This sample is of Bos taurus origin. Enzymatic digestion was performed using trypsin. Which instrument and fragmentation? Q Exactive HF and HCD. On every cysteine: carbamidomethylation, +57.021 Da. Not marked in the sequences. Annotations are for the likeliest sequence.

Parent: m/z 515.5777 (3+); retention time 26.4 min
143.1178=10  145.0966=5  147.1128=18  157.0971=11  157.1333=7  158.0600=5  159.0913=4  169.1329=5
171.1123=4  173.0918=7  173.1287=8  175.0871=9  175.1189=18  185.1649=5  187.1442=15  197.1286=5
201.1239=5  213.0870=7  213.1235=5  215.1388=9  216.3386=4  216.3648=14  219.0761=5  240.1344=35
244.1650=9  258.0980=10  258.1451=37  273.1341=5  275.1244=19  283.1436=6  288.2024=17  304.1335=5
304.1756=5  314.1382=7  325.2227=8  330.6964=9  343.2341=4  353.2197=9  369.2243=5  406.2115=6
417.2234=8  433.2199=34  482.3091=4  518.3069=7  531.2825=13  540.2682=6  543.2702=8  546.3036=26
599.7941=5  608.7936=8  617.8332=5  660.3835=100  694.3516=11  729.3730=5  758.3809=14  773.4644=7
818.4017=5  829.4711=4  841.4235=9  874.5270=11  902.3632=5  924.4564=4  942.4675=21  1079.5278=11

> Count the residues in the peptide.
12 residues long.

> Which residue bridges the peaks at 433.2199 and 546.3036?
The gap comes to 113.0837. The residue that fits is leucine or isoleucine (L/I), residue mass 113.0841.

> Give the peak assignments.
* 147.1128 = y1
* 406.2115 = y3
* 543.2702 = y4
* 902.3632 = y7
* 304.1756 = b2
* 433.2199 = b3
* 546.3036 = b4
* 758.3809 = b6
* 518.3069 = a4

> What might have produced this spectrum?
RFEIPDEDHCVK, 0.99

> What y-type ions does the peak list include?
y1, y3, y4 and y7.

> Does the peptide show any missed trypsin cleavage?
1 (after R1).